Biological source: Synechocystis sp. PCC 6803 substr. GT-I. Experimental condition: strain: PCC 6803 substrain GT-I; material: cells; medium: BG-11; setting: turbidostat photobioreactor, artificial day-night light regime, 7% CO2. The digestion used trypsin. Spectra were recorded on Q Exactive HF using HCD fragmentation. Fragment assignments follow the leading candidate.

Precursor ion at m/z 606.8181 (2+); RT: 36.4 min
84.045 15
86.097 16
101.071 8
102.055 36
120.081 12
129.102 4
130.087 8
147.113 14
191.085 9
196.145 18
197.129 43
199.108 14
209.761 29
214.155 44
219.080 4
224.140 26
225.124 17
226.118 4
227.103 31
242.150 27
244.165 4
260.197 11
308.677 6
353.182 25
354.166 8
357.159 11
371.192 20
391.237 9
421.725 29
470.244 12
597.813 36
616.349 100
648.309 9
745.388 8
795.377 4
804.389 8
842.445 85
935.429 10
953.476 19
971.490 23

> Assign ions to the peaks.
| m/z | ion |
|---|---|
| 84.045 | imm(E-H2O) |
| 86.097 | imm(L/I) |
| 101.071 | a1 |
| 102.055 | imm(E) |
| 129.102 | y1-H2O |
| 130.087 | y1-NH3 |
| 147.113 | y1 |
| 199.108 | internal EP-CO |
| 214.155 | a2 |
| 224.140 | b2-H2O |
| 225.124 | b2-NH3 |
| 226.118 | internal PGA |
| 227.103 | internal EP |
| 242.150 | b2 |
| 260.197 | y2 |
| 308.677 | y6++ |
| 353.182 | b3-H2O |
| 354.166 | b3-NH3 |
| 357.159 | internal PGAM |
| 371.192 | b3 |
| 391.237 | y3 |
| 421.725 | y8++ |
| 470.244 | internal PGAML |
| 597.813 | parent-H2O++ |
| 616.349 | y6 |
| 745.388 | y7 |
| 804.389 | b8-H2O |
| 842.445 | y8 |
| 935.429 | b9-H2O |
| 953.476 | y9-H2O |
| 971.490 | y9 |

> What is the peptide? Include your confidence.
QLEPEPGAMLK [99%]

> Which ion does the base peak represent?
The peak at m/z 616.349 is the ion y6, which here means the last 6 residues (PGAMLK), charge 1+.

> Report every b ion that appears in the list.
b2 and b3.

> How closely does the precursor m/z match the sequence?
The theoretical m/z is 606.8183, which gives an error of -0.3 ppm.